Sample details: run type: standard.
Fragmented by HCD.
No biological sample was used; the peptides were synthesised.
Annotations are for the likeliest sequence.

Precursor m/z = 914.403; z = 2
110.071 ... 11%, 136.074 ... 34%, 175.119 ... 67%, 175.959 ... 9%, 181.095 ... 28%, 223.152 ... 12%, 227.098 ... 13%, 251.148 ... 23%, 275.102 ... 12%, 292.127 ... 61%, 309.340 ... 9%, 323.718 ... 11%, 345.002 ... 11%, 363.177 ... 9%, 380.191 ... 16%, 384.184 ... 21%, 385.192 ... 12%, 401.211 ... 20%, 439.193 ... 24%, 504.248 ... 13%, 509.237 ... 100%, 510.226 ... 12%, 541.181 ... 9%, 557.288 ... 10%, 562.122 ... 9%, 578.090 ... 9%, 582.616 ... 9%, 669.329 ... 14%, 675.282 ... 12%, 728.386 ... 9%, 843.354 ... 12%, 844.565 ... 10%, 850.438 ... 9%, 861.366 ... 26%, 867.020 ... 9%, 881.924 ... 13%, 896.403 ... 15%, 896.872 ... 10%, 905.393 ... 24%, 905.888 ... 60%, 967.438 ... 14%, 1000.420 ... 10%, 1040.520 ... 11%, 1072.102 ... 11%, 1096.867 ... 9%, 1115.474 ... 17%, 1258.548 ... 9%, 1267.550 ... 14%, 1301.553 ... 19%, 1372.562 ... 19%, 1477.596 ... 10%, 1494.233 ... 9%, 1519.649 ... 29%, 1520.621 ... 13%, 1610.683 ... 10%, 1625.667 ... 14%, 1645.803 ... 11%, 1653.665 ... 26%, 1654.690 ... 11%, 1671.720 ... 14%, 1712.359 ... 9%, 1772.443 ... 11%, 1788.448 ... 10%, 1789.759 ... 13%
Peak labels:
136.07	Imm-Y
175.12	y1
275.10	b2-NH3
292.13	b2
384.18	y3-NH3
401.21	y3
439.19	b3
509.24	y7^2
510.23	b4
675.28	y5
843.35	y6-H2O
861.37	y6
905.39	precursor-H2O^2
905.89	precursor-NH3^2
967.44	b7
1000.42	y7-NH3
1115.47	y8-NH3
1267.55	b9
1301.55	y9-NH3
1372.56	y10-NH3
1519.65	y11-NH3
1653.67	b12
Suggested sequence: YQFAWDRWNC(+57.02)PER (0.99)
Modifications: carbamidomethylation on C10 | Chemical formula: C83H110N24O22S | Explained intensity: 57% | Measured neutral mass: 1826.791 Da | Residues the ladder does not order: Y1-Q2, W5-D6, P11-E12